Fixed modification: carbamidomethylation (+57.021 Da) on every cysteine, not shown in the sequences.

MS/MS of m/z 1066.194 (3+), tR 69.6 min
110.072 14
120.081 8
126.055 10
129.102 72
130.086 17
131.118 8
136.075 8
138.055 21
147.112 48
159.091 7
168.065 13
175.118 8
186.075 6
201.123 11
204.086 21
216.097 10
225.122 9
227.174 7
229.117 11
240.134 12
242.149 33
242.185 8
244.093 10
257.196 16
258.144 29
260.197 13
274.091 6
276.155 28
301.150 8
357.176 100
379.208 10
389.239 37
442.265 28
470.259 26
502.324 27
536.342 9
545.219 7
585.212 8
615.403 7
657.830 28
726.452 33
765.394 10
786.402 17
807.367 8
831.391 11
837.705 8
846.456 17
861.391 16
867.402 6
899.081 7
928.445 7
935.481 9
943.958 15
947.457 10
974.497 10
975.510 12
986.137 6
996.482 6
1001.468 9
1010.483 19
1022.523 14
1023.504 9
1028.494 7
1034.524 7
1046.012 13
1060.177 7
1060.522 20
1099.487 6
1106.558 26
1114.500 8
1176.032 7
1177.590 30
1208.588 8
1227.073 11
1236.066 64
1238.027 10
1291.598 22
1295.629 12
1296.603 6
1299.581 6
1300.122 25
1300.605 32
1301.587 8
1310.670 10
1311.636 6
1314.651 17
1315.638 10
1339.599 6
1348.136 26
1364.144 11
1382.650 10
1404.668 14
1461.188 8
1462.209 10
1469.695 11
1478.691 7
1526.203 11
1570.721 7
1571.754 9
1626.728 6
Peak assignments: 147.112 [y1+] | 276.155 [y2+] | 389.239 [y3+] | 502.324 [y4+] | 615.403 [y5+] | 975.510 [y8+] | 1106.558 [y9+] | 1177.590 [y10+] | 1314.651 [y11+] | 657.830 [y11++] | 786.402 [y14++] | 943.958 [y16++] | 1001.468 [y17++] | 1236.066 [y21++] | 1300.122 [y22++] | 1364.144 [y23++] | 1028.494 [y26+++] | 242.149 [b2+] | 357.176 [b3+] | 470.259 [b4+] | 726.452 [b6+] | 1310.670 [b11+] | 1010.483 [b17++] | 1046.012 [b18++] | 1176.032 [b20++] | 1291.598 [b22++] | 1348.136 [b23++] | 1404.668 [b24++] | 1461.188 [b25++] | 129.102 [y1-H2O+] | 130.086 [y1-NH3+] | 258.144 [y2-H2O+] | 1114.500 [y19-NH3++] | 1227.073 [y21-H2O++] | 1469.695 [y25-NH3++] | 225.122 [b2-NH3+] | 1339.599 [b23-NH3++] | 442.265 [a4+] | 1060.177 [prec-H2O+++] | 1060.522 [prec-NH3+++] | 201.123 [int(DI-CO)] | 216.097 [int(QD-CO)] | 227.174 [int(LL)] | 229.117 [int(DI)] | 242.185 [int(IK)] | 244.093 [int(QD)] | 257.196 [int(KK)] | 379.208 [int(GLHA)] | 585.212 [int(PEQDD)] | 110.072 [imm. H] | 159.091 [imm. W]
Peptide: LQDIKKPEQDDWESGLHAMECALLLEK
Match confidence: 99%
Close rivals: none found
PTMs: only the fixed ones; Share of listed intensity explained: 68%; Species: Homo sapiens

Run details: Species: Homo sapiens. Sample conditions: material: ejaculated spermatozoa. Peptides were generated by digestion with trypsin. How were the ions fragmented? By HCD.